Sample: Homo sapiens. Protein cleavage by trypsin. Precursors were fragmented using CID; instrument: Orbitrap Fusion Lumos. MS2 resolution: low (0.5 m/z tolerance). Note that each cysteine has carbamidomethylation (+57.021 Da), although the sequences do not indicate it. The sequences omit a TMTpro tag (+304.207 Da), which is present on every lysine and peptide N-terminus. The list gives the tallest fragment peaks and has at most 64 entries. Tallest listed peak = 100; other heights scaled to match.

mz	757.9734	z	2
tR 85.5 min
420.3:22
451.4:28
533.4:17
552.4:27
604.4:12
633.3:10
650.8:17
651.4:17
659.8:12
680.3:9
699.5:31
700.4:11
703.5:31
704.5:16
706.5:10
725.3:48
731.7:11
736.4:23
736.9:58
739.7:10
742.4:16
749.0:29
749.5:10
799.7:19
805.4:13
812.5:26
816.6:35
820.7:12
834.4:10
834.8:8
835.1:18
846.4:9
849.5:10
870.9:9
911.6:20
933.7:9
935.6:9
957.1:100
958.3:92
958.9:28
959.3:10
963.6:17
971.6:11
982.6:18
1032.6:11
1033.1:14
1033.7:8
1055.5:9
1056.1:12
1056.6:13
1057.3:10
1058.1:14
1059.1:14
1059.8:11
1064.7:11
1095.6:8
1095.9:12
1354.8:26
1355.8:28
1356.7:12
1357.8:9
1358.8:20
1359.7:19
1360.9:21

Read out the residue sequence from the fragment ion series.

The neutral mass calculated from the precursor m/z 757.9734 and charge 2+ is 1513.932 Da.

In the y series, reading runs from the C-terminus and begins at water plus a proton (19.018):
y1 451.4: +432.4 = K(+304.21)
y2 552.4: +101.0 = T
y3 699.5: +147.1 = F
y4 812.5: +113.0 = L/I
y5 911.6: +99.1 = V
y6 982.6: +71.0 = A
End of the y ladder to MH+: 532.3 = a mass that would fit D + L/I, or E + V, or M + P, or N + N, after taking off the terminal +304.21

b series, read from the N-terminus, beginning at a proton (1.007):
b1 420.3: +419.3 = D with the terminal +304.21
b2 533.4: +113.1 = L/I
b3 604.4: +71.0 = A
b4 703.5: +99.1 = V
b5 816.6: +113.1 = L/I
b6 963.6: +147.0 = F
b7 1064.7: +101.1 = T
How far from the last b ion to MH+ minus water? 432.2 = K(+304.21)

Result: DIAVLFTK, 1513.937 Da (calculated). The masses do not tell L from I, so that choice is not read from the ladders.

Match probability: 0.99
Assignments:
451.4 → y1
552.4 → y2
699.5 → y3
812.5 → y4
911.6 → y5
982.6 → y6
420.3 → b1
533.4 → b2
604.4 → b3
703.5 → b4
816.6 → b5
963.6 → b6
1064.7 → b7
749.0 → precursor-18^2
700.4 → y3+i
704.5 → b4+i